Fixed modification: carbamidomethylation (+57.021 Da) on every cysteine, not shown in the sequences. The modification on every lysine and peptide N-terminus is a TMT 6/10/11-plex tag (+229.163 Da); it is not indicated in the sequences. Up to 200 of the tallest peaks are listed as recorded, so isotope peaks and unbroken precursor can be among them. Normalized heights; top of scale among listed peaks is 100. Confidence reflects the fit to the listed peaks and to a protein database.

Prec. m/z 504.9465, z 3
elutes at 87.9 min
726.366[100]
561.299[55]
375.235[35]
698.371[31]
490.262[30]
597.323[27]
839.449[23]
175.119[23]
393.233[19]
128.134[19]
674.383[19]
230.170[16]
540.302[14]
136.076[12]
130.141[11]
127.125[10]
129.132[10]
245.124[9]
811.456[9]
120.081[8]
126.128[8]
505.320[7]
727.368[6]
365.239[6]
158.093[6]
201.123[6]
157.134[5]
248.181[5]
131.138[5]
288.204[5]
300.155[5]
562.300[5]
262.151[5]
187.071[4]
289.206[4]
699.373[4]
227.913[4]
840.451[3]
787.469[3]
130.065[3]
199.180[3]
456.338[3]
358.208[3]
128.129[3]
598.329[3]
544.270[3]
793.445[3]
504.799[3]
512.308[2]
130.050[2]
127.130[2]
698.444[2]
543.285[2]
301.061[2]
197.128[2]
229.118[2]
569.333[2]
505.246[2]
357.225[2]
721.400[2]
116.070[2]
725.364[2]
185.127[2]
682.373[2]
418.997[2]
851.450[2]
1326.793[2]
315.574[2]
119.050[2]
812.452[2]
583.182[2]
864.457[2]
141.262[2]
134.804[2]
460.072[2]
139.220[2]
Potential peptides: {"YFGELLADLSR": "very strong, 99%"}
Modified residues: only the fixed ones
Theoretical neutral mass: 1511.8187 Da
Precursor error: -0.7 ppm
Matched intensity: 88%
Cleavages seen: 10 of 10
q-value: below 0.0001
Protein: Protein POF1B (POF1B, Q8WVV4)
Organism: Homo sapiens
Fragment annotation: 175.119: y_1, 262.151: y_2, 375.235: y_3, 490.262: y_4, 561.299: y_5, 674.383: y_6, 787.469: y_7, 393.233: b_1, 540.302: b_2, 597.323: b_3, 726.366: b_4, 839.449: b_5, 158.093: y_1-NH3, 245.124: y_2-NH3, 357.225: y_3-H2O, 358.208: y_3-NH3, 543.285: y_5-H2O, 544.270: y_5-NH3, 365.239: a_1, 512.308: a_2, 569.333: a_3, 698.371: a_4, 811.456: a_5, 157.134: internal LA-CO, 185.127: internal LA, 187.071: internal GE, 201.123: internal LS, 229.118: internal DL, 300.155: internal GEL, 120.081: Imm-F, 136.076: Imm-Y, 230.170: whole tag, 126.128: tag reporter, 127.125: tag reporter, 127.130: tag reporter, 128.129: tag reporter, 128.134: tag reporter, 129.132: tag reporter, 130.141: tag reporter, 131.138: tag reporter, 562.300: y_5 isotope, 598.329: b_3 isotope, 699.373: a_4 isotope, 727.368: b_4 isotope, 840.451: b_5 isotope

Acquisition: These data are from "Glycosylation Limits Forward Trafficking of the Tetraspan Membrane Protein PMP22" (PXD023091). Biological source: Homo sapiens. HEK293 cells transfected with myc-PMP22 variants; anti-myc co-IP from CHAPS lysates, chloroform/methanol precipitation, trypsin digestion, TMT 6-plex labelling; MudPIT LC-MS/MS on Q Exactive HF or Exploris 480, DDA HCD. Conditions of this sample: strain: HEK293; material: cell lysate; treatment: anti-myc co-immunoprecipitation (PMP22 bait); extract: anti-myc immunoprecipitate; method: TMT 6-plex, MudPIT LC-MS/MS. enzyme=trypsin. Precursors were fragmented using HCD.